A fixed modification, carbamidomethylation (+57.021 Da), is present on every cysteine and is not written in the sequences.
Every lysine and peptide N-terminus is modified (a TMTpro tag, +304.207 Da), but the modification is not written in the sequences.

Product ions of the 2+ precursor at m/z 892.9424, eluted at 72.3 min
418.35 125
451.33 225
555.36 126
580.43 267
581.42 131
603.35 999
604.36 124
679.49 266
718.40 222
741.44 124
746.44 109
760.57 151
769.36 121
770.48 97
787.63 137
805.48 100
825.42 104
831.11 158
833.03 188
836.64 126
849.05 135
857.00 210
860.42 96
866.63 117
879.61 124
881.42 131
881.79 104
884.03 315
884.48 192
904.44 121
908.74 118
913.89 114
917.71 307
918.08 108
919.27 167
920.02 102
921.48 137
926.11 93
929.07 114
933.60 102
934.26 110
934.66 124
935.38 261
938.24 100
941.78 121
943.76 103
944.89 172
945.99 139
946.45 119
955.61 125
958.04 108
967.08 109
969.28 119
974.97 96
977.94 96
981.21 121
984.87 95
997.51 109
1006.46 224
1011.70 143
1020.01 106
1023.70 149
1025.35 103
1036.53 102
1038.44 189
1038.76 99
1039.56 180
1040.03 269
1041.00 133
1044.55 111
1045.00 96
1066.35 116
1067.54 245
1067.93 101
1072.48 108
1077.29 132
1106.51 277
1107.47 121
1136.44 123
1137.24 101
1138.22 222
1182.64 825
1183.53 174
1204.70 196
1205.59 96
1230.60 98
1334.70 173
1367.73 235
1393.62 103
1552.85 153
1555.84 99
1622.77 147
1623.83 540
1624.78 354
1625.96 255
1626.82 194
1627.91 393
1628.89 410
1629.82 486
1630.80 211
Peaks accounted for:
555.36: b2
603.35: y5
604.36: y5 isotope
718.40: b3 or y6
805.48: b4
881.42: y7
884.03: precursor-H2O²⁺
904.44: b5
1067.54: y9 or b6
1182.64: b7
1183.53: b7 isotope
1230.60: y10
1393.62: y11
Proposed peptides: {"SYYSVYDLSNNR": "99%"}
Mods: only the fixed ones
Formula: C73[13C]7H118N18[15N]2O26
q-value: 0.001
Protein match: Gastricsin (EGK_14890, A0A8J8Y3J1)
Residues: 370-381
Precursor neutral mass: 1783.870 Da
Stretches of unproven order: Y3-S4, Y6-D7, L8-R12

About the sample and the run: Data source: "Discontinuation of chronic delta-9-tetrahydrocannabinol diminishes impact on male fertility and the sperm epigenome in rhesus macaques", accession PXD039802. Species: Macaca mulatta. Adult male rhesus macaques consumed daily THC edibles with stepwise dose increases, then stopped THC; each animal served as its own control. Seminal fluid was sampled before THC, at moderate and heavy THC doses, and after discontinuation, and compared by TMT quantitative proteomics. The sample: run type: fraction series; material: seminal fluid; mixed conditions: pre-THC, moderate THC, heavy THC and post-discontinuation samples plus pooled reference. The enzyme used for digestion was trypsin. The data come from Orbitrap Fusion. Expect fragment mass errors of up to 0.5 m/z.